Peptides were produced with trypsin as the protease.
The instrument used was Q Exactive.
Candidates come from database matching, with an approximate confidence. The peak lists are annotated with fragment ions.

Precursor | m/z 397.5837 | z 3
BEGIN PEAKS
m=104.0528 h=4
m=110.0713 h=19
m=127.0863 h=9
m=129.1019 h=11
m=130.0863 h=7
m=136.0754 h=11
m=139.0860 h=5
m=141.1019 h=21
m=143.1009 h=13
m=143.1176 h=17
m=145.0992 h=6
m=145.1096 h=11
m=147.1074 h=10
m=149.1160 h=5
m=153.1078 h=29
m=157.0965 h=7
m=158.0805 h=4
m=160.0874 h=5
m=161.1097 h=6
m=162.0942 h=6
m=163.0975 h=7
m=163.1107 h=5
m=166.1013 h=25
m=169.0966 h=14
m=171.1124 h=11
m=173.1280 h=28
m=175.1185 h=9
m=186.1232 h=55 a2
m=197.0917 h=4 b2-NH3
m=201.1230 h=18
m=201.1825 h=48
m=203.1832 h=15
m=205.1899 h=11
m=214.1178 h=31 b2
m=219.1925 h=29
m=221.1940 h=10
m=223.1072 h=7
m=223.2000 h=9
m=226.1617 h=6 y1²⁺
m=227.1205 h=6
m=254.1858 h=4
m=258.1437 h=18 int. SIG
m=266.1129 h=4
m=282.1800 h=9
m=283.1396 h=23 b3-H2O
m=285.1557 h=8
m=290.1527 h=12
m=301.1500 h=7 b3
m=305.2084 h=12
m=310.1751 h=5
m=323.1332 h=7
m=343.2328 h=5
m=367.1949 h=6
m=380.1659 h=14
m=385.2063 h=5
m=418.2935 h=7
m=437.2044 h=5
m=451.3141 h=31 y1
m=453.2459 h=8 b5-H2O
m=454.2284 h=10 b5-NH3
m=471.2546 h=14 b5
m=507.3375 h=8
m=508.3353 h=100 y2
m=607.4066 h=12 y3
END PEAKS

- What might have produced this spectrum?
  NVSIGIVGK(+304.21)
Est. probability: 99%
Other possibilities: n/a

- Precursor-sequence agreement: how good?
  m/z (calc) = 397.5852; error = -3.7 ppm.

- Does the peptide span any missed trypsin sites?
  No site was missed.

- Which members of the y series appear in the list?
  y1, y2 and y3.

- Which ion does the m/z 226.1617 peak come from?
  m/z 226.1617 is labelled y1²⁺, which refers to the last residue (K), charge 2+.